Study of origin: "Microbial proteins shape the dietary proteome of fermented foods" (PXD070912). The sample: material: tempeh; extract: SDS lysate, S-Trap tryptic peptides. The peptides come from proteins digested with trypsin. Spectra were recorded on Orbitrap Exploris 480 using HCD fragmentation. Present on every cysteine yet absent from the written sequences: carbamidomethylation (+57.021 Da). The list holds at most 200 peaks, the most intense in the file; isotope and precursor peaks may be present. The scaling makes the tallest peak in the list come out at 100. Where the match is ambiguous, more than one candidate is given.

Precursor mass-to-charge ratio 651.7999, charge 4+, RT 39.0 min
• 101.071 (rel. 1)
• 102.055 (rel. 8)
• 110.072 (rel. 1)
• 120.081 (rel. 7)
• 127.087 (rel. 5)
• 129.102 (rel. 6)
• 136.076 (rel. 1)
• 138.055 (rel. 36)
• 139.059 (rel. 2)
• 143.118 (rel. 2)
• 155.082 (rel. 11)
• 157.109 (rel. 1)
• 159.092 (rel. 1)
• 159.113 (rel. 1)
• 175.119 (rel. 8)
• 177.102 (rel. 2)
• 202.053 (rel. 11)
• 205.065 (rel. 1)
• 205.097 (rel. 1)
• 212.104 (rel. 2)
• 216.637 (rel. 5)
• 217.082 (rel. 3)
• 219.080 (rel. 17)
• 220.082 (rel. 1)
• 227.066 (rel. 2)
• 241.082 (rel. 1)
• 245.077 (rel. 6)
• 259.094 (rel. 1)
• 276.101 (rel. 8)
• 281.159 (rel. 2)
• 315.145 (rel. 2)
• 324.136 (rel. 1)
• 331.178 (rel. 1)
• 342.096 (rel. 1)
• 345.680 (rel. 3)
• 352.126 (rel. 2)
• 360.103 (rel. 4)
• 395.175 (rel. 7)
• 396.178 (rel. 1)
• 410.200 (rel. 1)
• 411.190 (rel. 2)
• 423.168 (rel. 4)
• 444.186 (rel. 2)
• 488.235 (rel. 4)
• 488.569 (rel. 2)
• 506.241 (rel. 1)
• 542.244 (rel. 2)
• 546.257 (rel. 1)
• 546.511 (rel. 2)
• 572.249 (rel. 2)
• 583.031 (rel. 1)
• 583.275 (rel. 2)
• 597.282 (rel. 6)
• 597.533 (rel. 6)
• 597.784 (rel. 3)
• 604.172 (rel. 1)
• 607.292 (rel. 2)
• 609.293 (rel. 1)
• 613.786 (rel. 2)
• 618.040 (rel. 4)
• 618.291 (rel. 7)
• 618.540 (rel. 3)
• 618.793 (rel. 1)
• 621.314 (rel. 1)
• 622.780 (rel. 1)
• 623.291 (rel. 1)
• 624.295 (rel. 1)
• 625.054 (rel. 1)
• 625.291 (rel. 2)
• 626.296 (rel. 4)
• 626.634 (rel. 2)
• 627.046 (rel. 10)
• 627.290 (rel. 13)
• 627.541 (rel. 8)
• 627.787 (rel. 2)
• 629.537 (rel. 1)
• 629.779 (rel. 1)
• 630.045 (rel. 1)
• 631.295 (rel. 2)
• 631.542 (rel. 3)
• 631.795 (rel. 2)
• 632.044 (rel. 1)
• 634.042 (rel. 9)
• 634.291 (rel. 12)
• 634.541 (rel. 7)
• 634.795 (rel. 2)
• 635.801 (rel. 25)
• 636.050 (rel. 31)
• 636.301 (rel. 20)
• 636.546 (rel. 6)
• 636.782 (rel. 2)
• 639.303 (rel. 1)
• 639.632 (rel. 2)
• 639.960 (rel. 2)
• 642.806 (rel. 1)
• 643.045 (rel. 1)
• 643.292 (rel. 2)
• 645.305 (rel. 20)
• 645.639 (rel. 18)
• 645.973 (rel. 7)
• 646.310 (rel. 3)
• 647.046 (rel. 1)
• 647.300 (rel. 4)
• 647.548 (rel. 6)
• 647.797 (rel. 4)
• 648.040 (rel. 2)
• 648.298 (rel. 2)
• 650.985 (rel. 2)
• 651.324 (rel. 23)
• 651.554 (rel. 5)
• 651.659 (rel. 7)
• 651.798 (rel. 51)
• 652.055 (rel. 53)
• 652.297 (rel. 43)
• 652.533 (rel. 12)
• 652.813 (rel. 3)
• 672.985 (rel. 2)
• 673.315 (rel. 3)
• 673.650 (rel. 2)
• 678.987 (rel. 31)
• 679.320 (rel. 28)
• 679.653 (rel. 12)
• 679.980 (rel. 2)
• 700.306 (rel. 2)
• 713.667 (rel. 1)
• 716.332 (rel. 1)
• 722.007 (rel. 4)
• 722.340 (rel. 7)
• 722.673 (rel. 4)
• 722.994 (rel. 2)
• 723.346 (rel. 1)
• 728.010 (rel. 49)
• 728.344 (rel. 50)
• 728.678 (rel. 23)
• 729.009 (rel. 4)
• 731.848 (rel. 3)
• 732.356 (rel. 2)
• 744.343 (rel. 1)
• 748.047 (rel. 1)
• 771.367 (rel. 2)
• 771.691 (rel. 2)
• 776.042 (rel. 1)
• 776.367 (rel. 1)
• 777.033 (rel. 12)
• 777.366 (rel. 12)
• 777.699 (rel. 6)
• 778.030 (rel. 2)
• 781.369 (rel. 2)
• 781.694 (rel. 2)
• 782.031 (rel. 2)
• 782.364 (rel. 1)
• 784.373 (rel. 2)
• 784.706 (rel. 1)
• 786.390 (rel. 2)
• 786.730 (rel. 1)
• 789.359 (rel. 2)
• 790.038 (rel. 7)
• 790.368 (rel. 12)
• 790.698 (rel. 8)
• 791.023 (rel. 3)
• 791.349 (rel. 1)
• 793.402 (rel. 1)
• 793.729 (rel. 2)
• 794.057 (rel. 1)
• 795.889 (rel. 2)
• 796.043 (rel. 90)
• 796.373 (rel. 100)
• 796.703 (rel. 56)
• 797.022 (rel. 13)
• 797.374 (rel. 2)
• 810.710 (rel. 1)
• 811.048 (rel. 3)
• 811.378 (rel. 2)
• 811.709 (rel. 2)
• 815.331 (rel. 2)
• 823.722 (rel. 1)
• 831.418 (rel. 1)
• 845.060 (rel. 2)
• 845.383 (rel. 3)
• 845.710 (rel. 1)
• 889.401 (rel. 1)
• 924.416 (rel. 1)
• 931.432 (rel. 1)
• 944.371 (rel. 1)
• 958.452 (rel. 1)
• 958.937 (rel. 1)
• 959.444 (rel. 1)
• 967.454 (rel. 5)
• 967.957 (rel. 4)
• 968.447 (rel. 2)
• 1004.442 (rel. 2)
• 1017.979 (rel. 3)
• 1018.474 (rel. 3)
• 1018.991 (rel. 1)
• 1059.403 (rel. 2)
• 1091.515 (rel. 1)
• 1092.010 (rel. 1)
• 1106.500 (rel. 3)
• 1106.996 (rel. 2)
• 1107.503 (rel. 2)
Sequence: AM[+15.9949]GFFTGGNKDQTREEEEETRR (confidence 99%)
PTMs: oxidation on M2
Mass error: +1.3 ppm
Cleavages seen: 15 of 21
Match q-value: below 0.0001
Ions assigned:
101.07 imm. Q
102.06 imm. E
120.08 imm. F
155.08 b2-CH4SO
157.11 y1-H2O
175.12 y1
177.10 internal GF-CO
205.07 internal M[+15.9949]G
205.10 internal GF
212.10 b3-CH4SO
216.64 y3²⁺
219.08 b2
220.08 b2 isotope
241.08 internal EE-H2O
259.09 internal EE
276.10 b3
281.16 y4²⁺
345.68 y5²⁺
395.18 a4
396.18 a4 isotope
410.20 y6²⁺
423.17 b4
488.24 y11³⁺
488.57 y11³⁺ isotope
506.24 b5-CH4SO
597.28 y20⁴⁺
597.53 y20⁴⁺ isotope
597.78 y20⁴⁺ 2nd isotope
607.29 y14³⁺
626.30 y15³⁺
626.63 y15³⁺ isotope
634.04 y21⁴⁺
634.29 y21⁴⁺ isotope
634.54 y21⁴⁺ 2nd isotope
634.80 y21⁴⁺ 3rd isotope
635.80 p-CH4SO⁴⁺
636.05 p-CH4SO⁴⁺ isotope
636.30 p-CH4SO⁴⁺ 2nd isotope
636.55 p-CH4SO⁴⁺ 3rd isotope
645.31 y16³⁺
645.64 y16³⁺ isotope
645.97 y16³⁺ 2nd isotope
646.31 y16³⁺ 3rd isotope
647.30 p-H2O⁴⁺
647.55 p-NH3⁴⁺
647.80 p-NH3⁴⁺ isotope
651.80 p⁴⁺
652.06 p⁴⁺ isotope
678.99 y17³⁺
679.32 y17³⁺ isotope
679.65 y17³⁺ 2nd isotope
728.01 y18³⁺
728.34 y18³⁺ isotope
728.68 y18³⁺ 2nd isotope
729.01 y18³⁺ 3rd isotope
731.85 y11²⁺
732.36 y11²⁺ isotope
777.03 y19³⁺
777.37 y19³⁺ isotope
777.70 y19³⁺ 2nd isotope
778.03 y19³⁺ 3rd isotope
789.36 y12²⁺
796.04 y20³⁺
796.37 y20³⁺ isotope
796.70 y20³⁺ 2nd isotope
845.06 y21³⁺
958.45 y16-H2O²⁺
958.94 y16-NH3²⁺
959.44 y16-NH3²⁺ isotope
967.45 y16²⁺
967.96 y16²⁺ isotope
1017.98 y17²⁺
1018.47 y17²⁺ isotope
1091.52 y18²⁺
1092.01 y18²⁺ isotope